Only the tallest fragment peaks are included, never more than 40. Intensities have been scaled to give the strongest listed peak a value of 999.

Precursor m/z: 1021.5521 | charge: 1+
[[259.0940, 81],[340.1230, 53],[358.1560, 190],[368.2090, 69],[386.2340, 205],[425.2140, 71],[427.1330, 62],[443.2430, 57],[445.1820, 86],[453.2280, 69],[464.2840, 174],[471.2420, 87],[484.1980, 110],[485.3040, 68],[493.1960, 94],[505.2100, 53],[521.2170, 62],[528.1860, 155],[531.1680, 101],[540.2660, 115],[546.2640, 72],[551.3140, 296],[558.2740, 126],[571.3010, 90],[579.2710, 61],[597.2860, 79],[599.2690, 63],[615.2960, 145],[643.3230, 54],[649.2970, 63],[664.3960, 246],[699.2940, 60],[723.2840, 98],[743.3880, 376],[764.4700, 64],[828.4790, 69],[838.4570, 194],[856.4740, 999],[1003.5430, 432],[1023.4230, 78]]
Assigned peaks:
259.0940 → b2
358.1560 → b3
386.2340 → internal-LSGK
443.2430 → a4
453.2280 → b4-H2O
464.2840 → y4
471.2420 → b4
540.2660 → b5-H2O
551.3140 → y5
558.2740 → b5
597.2860 → b6-H2O
615.2960 → b6
664.3960 → y6
743.3880 → b7
828.4790 → a8
838.4570 → b8-H2O
856.4740 → b8
1003.5430 → precursor-H2O
Candidate: EEVLSGKLF - 99%
Modified residues: none | Elemental formula: C47H76N10O15 | Monoisotopic mass: 1020.5492 Da | Precursor error: -4.2 ppm | Intensity explained: 70% | Cleavages seen: 7 of 8 | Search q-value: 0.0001 | Protein match: Fatty acyl-CoA reductase 1 (FAR1, Q8WVX9) | Location: 57-65 | Organism: Homo sapiens | Observed mass: 1020.545 Da | Stretches of unproven order: none

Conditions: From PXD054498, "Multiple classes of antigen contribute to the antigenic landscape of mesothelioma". Derived from Homo sapiens. The workflow contained no protease digestion step. Instrument used: Bruker Daltonics timsTOF series.